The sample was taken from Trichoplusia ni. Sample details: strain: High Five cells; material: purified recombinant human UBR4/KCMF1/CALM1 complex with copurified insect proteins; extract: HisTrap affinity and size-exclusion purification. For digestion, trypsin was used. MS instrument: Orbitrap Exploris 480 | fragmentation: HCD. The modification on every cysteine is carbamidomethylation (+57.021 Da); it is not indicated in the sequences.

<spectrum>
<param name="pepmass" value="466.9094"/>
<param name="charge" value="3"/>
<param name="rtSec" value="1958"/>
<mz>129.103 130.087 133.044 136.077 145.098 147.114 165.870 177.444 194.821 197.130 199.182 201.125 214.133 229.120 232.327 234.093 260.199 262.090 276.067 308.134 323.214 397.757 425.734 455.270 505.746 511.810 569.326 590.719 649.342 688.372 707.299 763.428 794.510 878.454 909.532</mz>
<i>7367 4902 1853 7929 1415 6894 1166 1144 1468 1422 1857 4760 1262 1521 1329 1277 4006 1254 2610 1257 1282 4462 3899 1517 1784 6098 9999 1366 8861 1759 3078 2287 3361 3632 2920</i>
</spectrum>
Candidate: TCDLDGLRAHLK
Conf.: 0.99
Monoisotopic mass: 1397.7085 Da; Precursor error: -1.5 ppm; Backbone bonds with an ion: 7 of 11; Protein: [histone H3]-trimethyl-L-lysine(4) demethylase (LOC113495873, A0A7E5VQQ5); Position in protein: 731-742; Taxon: Trichoplusia ni
Peak annotations:
129.10 → y1-H2O
130.09 → y1-NH3
133.04 → immonium C(cam)
147.11 → y1
201.13 → internal DL-CO
229.12 → internal DL
234.09 → a2
260.20 → y2
262.09 → b2
276.07 → internal CD
397.76 → y7²⁺
455.27 → y8²⁺
511.81 → y9²⁺
569.33 → y10²⁺
649.34 → y11²⁺
794.51 → y7
909.53 → y8